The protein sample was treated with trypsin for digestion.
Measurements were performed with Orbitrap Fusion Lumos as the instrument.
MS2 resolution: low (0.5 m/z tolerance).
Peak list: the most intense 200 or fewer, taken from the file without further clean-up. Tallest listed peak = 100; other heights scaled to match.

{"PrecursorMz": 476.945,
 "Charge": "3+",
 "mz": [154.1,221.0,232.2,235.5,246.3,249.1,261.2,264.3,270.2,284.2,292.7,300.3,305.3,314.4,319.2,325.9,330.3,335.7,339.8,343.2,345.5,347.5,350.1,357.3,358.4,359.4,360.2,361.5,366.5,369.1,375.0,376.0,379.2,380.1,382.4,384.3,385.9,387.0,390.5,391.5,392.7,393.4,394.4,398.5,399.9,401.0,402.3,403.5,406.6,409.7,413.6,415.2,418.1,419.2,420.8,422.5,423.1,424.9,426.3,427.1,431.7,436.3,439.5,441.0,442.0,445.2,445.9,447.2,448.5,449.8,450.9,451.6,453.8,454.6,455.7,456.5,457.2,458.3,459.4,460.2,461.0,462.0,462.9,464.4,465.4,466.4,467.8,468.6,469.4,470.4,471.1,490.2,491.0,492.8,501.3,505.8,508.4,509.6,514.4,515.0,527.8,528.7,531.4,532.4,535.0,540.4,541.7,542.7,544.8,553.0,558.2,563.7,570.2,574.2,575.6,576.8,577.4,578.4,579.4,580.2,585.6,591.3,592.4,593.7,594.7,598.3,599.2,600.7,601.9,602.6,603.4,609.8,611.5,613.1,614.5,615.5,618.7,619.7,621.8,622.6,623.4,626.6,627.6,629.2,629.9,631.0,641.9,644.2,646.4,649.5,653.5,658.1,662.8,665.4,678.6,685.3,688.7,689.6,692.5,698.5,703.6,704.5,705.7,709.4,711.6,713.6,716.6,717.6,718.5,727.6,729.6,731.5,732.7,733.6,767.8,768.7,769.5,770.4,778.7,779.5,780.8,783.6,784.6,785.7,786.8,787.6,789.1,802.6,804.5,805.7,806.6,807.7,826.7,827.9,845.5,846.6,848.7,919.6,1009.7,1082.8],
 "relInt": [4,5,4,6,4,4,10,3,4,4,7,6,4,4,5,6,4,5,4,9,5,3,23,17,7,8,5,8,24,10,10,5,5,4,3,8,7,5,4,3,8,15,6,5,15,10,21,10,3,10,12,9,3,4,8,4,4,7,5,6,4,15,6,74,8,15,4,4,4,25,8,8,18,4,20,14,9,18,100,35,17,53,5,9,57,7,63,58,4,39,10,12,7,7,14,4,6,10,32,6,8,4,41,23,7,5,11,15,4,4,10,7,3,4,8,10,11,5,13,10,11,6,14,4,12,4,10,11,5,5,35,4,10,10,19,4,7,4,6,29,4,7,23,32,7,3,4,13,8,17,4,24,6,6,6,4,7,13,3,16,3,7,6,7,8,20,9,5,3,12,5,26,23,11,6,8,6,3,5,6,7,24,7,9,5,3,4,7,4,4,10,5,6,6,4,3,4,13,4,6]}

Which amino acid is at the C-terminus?
Arginine, written R.

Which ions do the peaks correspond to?
402.3 y3, 531.4 y4, 731.5 y6, 366.5 y6²⁺, 802.6 y7, 458.3 y8²⁺, 622.6 y11²⁺, 698.5 b7, 350.1 b7²⁺, 441.0 b9-H2O²⁺, 514.4 b5 or b10²⁺, 471.1 p-H2O³⁺

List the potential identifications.
1) KGSQILASLENLR - confident, 99%